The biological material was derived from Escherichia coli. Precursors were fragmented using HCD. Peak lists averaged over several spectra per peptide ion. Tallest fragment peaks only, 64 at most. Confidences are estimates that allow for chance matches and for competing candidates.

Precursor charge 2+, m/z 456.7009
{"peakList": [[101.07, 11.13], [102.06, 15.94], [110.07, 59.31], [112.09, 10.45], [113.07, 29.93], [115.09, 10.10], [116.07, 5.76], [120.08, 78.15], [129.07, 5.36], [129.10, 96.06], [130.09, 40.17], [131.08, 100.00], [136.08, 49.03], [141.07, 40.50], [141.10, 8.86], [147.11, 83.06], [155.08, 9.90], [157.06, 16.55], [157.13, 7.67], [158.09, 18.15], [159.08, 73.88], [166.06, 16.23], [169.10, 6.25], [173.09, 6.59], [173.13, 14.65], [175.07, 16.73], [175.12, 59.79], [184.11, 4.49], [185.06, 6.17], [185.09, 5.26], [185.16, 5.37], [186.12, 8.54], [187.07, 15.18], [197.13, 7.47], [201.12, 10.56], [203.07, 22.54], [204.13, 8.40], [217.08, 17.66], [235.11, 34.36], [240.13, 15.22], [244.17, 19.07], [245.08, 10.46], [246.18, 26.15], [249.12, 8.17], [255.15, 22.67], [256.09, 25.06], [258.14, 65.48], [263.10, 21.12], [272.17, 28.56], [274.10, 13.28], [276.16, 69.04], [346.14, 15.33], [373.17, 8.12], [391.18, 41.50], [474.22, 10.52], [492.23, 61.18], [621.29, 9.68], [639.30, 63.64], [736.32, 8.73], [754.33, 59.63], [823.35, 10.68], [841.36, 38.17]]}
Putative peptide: ASDFTDEK, 99%
Modifications: none; Formula: C38H57N9O17; Calculated monoisotopic mass: 911.3872 Da; Intensity explained: 68%; Order not shown by the fragments: none
Assigned peaks:
y1	147.11
y2	276.16
y3	391.18
y4	492.23
y5	639.30
y6	754.33
y7	841.36
b2	159.08
b3	274.10
y1-H2O	129.10
y1-NH3	130.09
y2-H2O	258.14
y3-H2O	373.17
y4-H2O	474.22
y5-H2O	621.29
y6-H2O	736.32
y7-H2O	823.35
b2-H2O	141.07
b3-H2O	256.09
a2	131.08
int SD-CO	175.07
int SD-H2O	185.06
int SD	203.07
int TD	217.08
int DF-CO	235.11
int DE	245.08
int FT	249.12
int DF	263.10
E immonium	102.06
F immonium	120.08